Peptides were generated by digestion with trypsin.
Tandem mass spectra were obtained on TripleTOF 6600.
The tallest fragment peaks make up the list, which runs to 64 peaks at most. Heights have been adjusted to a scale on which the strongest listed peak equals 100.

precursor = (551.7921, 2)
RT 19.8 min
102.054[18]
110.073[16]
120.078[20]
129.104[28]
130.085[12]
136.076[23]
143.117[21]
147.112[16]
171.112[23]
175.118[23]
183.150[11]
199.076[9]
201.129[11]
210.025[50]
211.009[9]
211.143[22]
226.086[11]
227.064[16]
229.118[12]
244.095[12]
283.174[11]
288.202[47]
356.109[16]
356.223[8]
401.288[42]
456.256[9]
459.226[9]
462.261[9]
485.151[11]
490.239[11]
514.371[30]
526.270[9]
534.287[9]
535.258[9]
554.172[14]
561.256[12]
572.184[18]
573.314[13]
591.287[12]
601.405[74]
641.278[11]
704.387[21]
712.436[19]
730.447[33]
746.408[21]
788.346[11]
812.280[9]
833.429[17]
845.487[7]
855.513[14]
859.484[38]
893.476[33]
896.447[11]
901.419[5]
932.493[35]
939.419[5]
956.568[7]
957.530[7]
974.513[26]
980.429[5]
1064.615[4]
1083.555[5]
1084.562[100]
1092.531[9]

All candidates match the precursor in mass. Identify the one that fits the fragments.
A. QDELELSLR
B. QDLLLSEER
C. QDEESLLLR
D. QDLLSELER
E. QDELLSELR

QDEESLLLR, option C.

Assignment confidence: near certain
Annotated peaks: y5 601.41 | y2 288.20 | y3 401.29 | y7 859.48 | y6 730.45 | y4 514.37 | y8 974.51 | y1 175.12 | y6-H2O 712.44 | b5-NH3 572.18 | imm(E) 102.05 | b3-NH3 356.11 | b2-NH3 227.06 | b2 244.10 | b4-NH3 485.15 | b2-H2O 226.09